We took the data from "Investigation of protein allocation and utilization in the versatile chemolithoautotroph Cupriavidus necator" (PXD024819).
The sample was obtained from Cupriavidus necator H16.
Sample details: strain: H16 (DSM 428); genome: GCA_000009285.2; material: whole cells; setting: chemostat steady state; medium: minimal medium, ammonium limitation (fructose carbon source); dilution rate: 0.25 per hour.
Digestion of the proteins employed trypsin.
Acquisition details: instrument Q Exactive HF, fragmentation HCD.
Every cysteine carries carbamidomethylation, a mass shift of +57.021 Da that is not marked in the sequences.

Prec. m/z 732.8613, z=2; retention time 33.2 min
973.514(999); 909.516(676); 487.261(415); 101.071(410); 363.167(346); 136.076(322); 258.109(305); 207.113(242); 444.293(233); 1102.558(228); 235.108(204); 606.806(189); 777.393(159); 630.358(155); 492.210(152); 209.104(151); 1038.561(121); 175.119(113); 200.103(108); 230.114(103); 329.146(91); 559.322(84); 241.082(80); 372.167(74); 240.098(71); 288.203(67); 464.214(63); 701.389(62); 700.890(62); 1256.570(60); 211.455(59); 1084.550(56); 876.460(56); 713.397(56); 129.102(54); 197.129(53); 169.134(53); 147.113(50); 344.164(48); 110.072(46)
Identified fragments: {"175.119": "y1", "288.203": "y2", "444.293": "y4", "559.322": "y5", "630.358": "y6", "777.393": "y7", "876.460": "y8", "973.514": "y9", "487.261": "y9(2+)", "1102.558": "y10", "235.108": "b2", "363.167": "b3", "492.210": "b4", "713.397": "y7-CH4SO", "909.516": "y9-CH4SO", "1038.561": "y10-CH4SO", "1084.550": "y10-H2O", "606.806": "y11-H2O(2+)", "207.113": "a2", "464.214": "a4", "169.134": "internal PV-CO", "197.129": "internal PV", "200.103": "internal AQ", "230.114": "internal QE-CO", "240.098": "internal QE-H2O", "258.109": "internal QE", "329.146": "internal AQE", "344.164": "internal PVM[Oxidation]", "101.071": "imm. Q", "136.076": "imm. Y"}
Proposed peptides:
- YAQEPVM[Oxidation]ADGVLR: secure
PTMs: oxidation on M7
Chemical formula: C63H101N17O21S
Calculated monoisotopic mass: 1463.7079 Da
Explained intensity: 90%
Bond coverage: 10 of 12
Protein match: Phosphogluconate dehydratase (edd1, Q0KCF2)
Residues whose order the peaks leave open: Y1-A2, G10-V11